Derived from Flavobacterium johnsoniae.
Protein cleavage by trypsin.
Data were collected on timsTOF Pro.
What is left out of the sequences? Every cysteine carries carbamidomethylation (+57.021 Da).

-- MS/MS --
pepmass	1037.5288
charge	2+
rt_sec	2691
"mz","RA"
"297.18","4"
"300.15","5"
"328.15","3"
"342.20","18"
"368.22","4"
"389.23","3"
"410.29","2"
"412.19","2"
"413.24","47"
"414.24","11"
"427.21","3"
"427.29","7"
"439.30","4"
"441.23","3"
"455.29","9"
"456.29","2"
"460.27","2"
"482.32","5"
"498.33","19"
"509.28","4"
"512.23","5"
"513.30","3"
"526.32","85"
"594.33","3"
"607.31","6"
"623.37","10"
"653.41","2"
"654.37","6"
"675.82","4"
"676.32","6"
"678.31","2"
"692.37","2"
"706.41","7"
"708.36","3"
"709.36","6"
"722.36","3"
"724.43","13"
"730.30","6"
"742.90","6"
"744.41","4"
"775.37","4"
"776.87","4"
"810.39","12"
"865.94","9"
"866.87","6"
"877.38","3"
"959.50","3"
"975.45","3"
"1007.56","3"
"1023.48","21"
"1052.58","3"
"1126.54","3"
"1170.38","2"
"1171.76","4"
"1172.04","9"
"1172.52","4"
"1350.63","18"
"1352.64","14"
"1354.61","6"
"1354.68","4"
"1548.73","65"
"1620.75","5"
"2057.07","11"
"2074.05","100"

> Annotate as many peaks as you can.
389.23 (y3 +LEK), 460.27 (y4 +A), 607.31 (y5 +M(+15.99)), 708.36 (y6 +T), 1023.48 (y9 +PSM), 1350.63 (y12 +PET), 675.82 (y12²⁺), 1548.73 (y14 +PT), 810.39 (y15²⁺ +A), 342.20 (b3 +IDI), 455.29 (b4 +L), 526.32 (b5 +A), 623.37 (b6 +P), 724.43 (b7 +T), 706.41 (b7-H2O), 498.33 (a5), 2074.05 (parent), 413.24 (int. DILA), 512.23 (int. PETPS), 676.32 (y12²⁺ iso1)

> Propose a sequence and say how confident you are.
IDILAPTPETPSMTM(+15.99)ALEK
Match confidence: probable

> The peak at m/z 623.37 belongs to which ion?
At m/z 623.37 the ion is b6, which denotes the first 6 residues (IDILAP), charge 1+.

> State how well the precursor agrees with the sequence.
By calculation the m/z is 1037.5260, which means an error of +2.7 ppm.